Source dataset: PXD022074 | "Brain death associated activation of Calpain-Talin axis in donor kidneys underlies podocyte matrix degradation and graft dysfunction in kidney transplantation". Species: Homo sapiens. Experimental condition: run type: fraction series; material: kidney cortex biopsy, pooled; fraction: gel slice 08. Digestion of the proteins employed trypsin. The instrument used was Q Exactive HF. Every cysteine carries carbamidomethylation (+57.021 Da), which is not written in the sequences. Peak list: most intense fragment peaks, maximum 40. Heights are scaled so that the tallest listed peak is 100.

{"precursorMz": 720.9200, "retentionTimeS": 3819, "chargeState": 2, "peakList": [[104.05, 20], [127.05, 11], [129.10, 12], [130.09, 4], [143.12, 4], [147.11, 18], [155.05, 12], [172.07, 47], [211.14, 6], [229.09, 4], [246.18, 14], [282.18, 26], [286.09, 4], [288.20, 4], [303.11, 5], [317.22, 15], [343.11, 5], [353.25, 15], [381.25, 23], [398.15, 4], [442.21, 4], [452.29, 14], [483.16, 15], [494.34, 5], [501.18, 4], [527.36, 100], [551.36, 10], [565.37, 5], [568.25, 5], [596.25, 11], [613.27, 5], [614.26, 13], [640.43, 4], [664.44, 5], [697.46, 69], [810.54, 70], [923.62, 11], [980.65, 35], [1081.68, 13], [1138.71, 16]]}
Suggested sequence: GNMGTGILGLPLAVK
Match probability: 90%
Modifications: none; Monoisotopic mass: 1439.8170 Da; Share of listed intensity explained: 81%; Cleavages seen: 11 of 14; Source protein: Proton-coupled amino acid transporter 2 (SLC36A2, Q495M3); Order not shown by the fragments: G1-N2, G4-T5, P11-L12
Explained peaks: 104.05 = imm. M, 129.10 = y1-H2O, 130.09 = y1-NH3, 147.11 = y1, 155.05 = b2-NH3, 172.07 = b2, 211.14 = internal LP, 246.18 = y2, 282.18 = internal PLA, 286.09 = b3-NH3, 303.11 = b3, 317.22 = y3, 343.11 = b4-NH3, 381.25 = internal LGLP, 501.18 = b6-NH3, 527.36 = y5, 613.27 = b7-H2O, 614.26 = b7-NH3, 640.43 = y6, 697.46 = y7, 810.54 = y8, 923.62 = y9, 980.65 = y10, 1138.71 = y12